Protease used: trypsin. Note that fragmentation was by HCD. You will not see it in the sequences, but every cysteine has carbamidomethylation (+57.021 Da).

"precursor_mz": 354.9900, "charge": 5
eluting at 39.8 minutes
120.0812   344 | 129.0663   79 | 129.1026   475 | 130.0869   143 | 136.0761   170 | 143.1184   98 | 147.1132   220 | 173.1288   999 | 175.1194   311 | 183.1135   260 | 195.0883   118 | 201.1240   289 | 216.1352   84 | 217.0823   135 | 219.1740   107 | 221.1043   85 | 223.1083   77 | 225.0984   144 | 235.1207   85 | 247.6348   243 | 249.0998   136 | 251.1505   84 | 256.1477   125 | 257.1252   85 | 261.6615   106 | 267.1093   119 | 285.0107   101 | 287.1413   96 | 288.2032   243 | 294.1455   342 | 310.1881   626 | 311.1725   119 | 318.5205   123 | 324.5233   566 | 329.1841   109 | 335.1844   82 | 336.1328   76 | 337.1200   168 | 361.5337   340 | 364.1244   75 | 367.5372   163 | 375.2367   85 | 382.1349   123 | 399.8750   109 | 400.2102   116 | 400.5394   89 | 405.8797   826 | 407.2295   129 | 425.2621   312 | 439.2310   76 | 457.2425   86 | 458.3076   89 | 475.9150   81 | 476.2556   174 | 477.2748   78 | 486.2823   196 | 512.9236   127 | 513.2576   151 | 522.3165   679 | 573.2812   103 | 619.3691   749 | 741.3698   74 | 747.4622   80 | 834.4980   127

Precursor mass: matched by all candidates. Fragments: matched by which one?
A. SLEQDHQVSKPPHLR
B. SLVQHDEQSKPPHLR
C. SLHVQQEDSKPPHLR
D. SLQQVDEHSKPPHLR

Answer: D

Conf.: near certain
Fragment assignments: 175.1194 -> y1, 288.2032 -> y2, 425.2621 -> y3, 522.3165 -> y4, 261.6615 -> y4++, 619.3691 -> y5, 310.1881 -> y5++, 747.4622 -> y6, 834.4980 -> y7, 486.2823 -> y8++, 324.5233 -> y8+++, 367.5372 -> y9+++, 405.8797 -> y10+++, 201.1240 -> b2, 329.1841 -> b3, 457.2425 -> b4, 477.2748 -> y8-H2O++, 183.1135 -> b2-H2O, 311.1725 -> b3-H2O, 439.2310 -> b4-H2O, 173.1288 -> a2, 216.1352 -> internal SK, 225.0984 -> internal HS, 235.1207 -> internal PH, 249.0998 -> internal EH-H2O, 251.1505 -> internal HL, 257.1252 -> internal QQ, 267.1093 -> internal EH, 364.1244 -> internal DEH-H2O, 382.1349 -> internal DEH